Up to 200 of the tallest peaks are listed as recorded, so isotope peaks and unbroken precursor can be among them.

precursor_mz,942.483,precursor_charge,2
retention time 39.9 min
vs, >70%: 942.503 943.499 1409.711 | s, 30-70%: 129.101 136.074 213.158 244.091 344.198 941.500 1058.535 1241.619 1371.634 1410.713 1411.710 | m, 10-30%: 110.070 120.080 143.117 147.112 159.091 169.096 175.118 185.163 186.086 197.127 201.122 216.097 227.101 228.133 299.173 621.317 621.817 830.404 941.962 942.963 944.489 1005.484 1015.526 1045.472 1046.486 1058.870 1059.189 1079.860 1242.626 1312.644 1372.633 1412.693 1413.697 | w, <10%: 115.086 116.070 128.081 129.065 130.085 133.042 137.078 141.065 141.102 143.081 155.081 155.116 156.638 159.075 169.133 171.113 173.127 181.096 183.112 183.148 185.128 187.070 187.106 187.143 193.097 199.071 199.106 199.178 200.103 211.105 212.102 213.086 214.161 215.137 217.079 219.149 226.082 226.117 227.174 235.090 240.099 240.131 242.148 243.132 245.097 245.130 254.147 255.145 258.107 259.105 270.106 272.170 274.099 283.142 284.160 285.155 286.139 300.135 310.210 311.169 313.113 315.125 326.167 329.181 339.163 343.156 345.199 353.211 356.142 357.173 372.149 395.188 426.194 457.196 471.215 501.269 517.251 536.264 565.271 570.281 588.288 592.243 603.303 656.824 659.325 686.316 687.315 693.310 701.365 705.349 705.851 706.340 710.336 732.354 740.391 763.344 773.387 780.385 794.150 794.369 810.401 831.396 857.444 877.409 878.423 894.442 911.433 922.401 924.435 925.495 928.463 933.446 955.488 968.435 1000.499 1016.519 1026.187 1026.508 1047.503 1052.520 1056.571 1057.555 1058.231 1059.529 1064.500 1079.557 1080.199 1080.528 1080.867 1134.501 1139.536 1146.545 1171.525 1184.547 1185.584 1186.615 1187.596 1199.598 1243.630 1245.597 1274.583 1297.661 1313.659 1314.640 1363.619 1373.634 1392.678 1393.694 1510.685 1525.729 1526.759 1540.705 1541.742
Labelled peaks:
1409.711,y15
213.158,b2
1410.713,y15+i
1241.619,y13
1411.710,y15+2i
344.198,b3
621.317,y13(2+)
1242.626,y13+i
185.163,a2
175.118,y1
1015.526,y11
621.817,y13(2+)+i
216.097,internal-GTG
186.086,internal-AGG
1312.644,y14
701.365,y7
1392.678,y15-17
1243.630,y13+2i
214.161,b2+i
212.102,internal-GGP
345.199,b3+i
517.251,y5
242.148,internal-IAG
588.288,y6
300.135,internal-MPA
395.188,internal-PAPE
Peptide call: VIMMPAPEGTGVIAGGPMR
Probability correct: 90%
Modifications: none | Chemical formula: C81H138N22O23S3 | Calculated mass: 1882.9467 Da | Explained intensity: 27% | Cleavages seen: 10 of 18

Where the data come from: Ex vivo fecal microbiota cultured with drugs; proteins trypsin-digested; label-free nanoLC-MS/MS on C18 tip column, 1 h gradient, Orbitrap Exploris 480, DDA top-15 HCD. Sample conditions: organism: human gut metagenome; material: feces (ex vivo cultured gut microbiota). Digestion enzyme: trypsin. Tandem mass spectra were obtained on Orbitrap Exploris 480 by means of HCD fragmentation.